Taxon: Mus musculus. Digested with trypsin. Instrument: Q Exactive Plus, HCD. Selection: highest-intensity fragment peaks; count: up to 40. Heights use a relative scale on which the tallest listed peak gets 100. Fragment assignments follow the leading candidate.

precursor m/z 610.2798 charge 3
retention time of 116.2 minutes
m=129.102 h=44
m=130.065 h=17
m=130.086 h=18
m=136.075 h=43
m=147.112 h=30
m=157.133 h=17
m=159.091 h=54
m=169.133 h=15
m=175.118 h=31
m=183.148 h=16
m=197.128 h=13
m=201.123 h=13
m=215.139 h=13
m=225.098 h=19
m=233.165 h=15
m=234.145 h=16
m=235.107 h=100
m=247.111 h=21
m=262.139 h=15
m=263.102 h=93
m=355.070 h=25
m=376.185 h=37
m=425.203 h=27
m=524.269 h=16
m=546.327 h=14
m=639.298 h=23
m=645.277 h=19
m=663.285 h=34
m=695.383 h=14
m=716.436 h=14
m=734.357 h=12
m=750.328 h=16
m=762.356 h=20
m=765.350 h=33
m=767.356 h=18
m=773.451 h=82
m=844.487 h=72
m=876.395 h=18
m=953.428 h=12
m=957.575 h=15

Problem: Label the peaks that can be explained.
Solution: 147.112 y1 +K, 262.139 y2 +D, 425.203 y3 +Y, 524.269 y4 +V, 639.298 y5 +D, 767.356 y6 +Q, 953.428 y7 +W, 225.098 b2 +HS, 663.285 b6, 762.356 b7 +V, 876.395 b8 +N, 129.102 y1-H2O, 130.086 y1-NH3, 750.328 y6-NH3, 645.277 b6-H2O, 734.357 a7, 136.075 immonium Y, 159.091 immonium W

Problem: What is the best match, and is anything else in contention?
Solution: HSFFSGVNWQDVYDK [very high, 99%]